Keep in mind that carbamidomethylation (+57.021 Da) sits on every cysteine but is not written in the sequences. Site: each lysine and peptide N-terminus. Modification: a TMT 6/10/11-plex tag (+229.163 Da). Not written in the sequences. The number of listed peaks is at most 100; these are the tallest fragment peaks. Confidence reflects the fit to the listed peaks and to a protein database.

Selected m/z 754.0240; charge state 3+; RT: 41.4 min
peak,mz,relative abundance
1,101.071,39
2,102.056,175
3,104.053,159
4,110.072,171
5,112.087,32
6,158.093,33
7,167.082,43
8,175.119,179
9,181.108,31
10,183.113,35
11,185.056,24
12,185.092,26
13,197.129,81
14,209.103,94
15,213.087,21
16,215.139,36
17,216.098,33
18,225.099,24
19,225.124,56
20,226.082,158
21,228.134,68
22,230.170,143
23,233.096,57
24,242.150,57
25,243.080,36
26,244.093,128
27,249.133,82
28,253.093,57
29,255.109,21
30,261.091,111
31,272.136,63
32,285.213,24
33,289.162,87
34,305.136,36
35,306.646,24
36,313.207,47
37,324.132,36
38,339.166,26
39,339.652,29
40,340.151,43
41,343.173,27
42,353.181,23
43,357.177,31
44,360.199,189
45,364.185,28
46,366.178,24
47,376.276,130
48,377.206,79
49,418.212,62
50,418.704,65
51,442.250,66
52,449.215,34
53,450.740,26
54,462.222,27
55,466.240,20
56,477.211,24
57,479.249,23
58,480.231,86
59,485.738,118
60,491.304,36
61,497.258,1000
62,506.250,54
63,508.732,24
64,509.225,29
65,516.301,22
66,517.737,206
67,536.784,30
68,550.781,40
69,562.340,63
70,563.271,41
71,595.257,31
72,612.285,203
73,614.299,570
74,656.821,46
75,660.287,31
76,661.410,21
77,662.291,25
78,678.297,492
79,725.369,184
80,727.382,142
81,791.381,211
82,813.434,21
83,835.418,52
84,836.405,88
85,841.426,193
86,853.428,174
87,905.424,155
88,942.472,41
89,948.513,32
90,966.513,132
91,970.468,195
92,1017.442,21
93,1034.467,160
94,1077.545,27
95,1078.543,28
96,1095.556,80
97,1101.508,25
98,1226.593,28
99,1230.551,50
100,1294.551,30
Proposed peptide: M[Oxidation]EGDLNEMEIQLN[Deamidated]HANR [99%]
PTMs: oxidation on M1 and deamidation on N13 | Formula: C89[13C]4H151N26[15N]O34S2 | Calculated monoisotopic mass: 2259.0463 Da | Error: +1.7 ppm | Share of listed intensity explained: 81% | Backbone bonds with an ion: 16 of 16 | Order not fixed by the main ion series: none
Labelled peaks: y4 = 497.258, b4-CH4SO = 614.299, b4 = 678.297, b5 = 791.381, y5 = 612.285, b7-CH4SO = 970.468, b6-CH4SO = 841.426, y3 = 360.199, y6 = 725.369, y1 = 175.119, imm(E) = 102.056, y7 = 853.428, imm(H) = 110.072, b7 = 1034.467, imm(M) = 104.053, int(NE-H2O) = 226.082, b6 = 905.424, whole tag = 230.170, b5-CH4SO = 727.382, y8 = 966.513, int(NE) = 244.093, int(EM) = 261.091, int(HA) = 209.103, y7-NH3 = 836.405, y2 = 289.162, y4-NH3 = 480.231, y4 2+ = 249.133, y9 = 1095.556, b1 = 377.206, int(LN) = 228.134, b2-CH4SO = 442.250, y7-NH3 2+ = 418.704, y2-NH3 = 272.136, int(N[Deamidated]H) = 253.093, int(IQ) = 242.150, int(EM-CO) = 233.096, b2 = 506.250, b9-CH4SO = 1230.551, b3 = 563.271, imm(Q) = 101.071, int(EM-H2O) = 243.080, int(N[Deamidated]HA) = 324.132, int(NE-CO) = 216.098, y1-NH3 = 158.093, imm(R-NH3) = 112.087, int(LNE) = 357.177, b4-H2O = 660.287, y5-NH3 = 595.257, int(HA-CO) = 181.108, b9 = 1294.551, y9-H2O iso1 = 1078.543, y10 = 1226.593, y9-H2O = 1077.545, y3-NH3 = 343.173, int(LNE-H2O) = 339.166, b8-CH4SO = 1101.508, int(N[Deamidated]H-CO) = 225.099, int(LN[Deamidated]H) = 366.178, y5 2+ = 306.646, y4-H2O = 479.249, b7-NH3 = 1017.442

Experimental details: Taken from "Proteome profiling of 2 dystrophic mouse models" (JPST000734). Derived from Mus musculus. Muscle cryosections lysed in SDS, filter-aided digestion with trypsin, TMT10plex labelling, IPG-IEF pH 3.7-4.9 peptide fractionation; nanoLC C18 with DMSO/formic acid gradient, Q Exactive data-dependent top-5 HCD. Conditions of this sample: strain: C57BL/6 background; material: tibialis anterior muscle; health: mixed: healthy and Duchenne muscular dystrophy models; multiplexed genotypes: wild type, mdx, mdx52 (3 mice each); fraction: IEF fraction 23. Enzyme: trypsin. Instrument: Q Exactive, HCD.